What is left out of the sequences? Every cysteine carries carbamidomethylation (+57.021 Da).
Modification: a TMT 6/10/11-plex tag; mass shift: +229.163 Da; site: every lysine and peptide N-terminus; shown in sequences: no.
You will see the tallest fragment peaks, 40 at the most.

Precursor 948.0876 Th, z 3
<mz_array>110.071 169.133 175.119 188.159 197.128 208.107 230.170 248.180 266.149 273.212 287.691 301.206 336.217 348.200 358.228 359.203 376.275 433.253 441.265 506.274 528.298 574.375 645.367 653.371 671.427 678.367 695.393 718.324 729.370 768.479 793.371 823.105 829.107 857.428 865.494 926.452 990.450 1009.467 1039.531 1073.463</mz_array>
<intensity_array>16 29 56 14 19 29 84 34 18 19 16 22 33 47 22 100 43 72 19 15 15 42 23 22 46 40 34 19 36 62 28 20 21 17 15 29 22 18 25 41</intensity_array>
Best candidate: AGM(+15.99)S(+79.97)SNQSISS(+79.97)PVLDAVPRT(+79.97)PSR, probability 30%; AGM(+15.99)SS(+79.97)NQSISS(+79.97)PVLDAVPRT(+79.97)PSR, probability 20%; AGM(+15.99)S(+79.97)SNQSIS(+79.97)SPVLDAVPRT(+79.97)PSR, probability 10%; AGM(+15.99)SS(+79.97)NQSIS(+79.97)SPVLDAVPRT(+79.97)PSR, probability 5%
Neutral mass: 2841.241 Da
Peak labels under the best match:
175.119  y1
359.203  y3
793.371  y6
301.206  b1
358.228  b2
695.393  y6-H3PO4
348.200  y6-H3PO4++
865.494  y8-H3PO4
433.253  y8-H3PO4++
645.367  y12-H3PO4++
441.265  b3-CH4SO
990.450  b8-H3PO4
273.212  a1
230.170  whole tag

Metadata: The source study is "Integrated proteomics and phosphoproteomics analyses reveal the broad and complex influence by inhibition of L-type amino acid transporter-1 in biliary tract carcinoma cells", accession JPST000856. The sample analysed here came from Homo sapiens. Cells treated with JPH203 for 1 day; proteins digested, TMT-labelled, phosphopeptides enriched by immobilized metal affinity chromatography (IMAC) or whole proteome analysed; fractionated; LC-MS/MS on Q Exactive with MS2-based TMT quantitation. Sample conditions: strain: KKU-213; material: biliary tract cancer cells; extract: IMAC phosphopeptide enrichment. Protein cleavage by trypsin. Recorded on Q Exactive.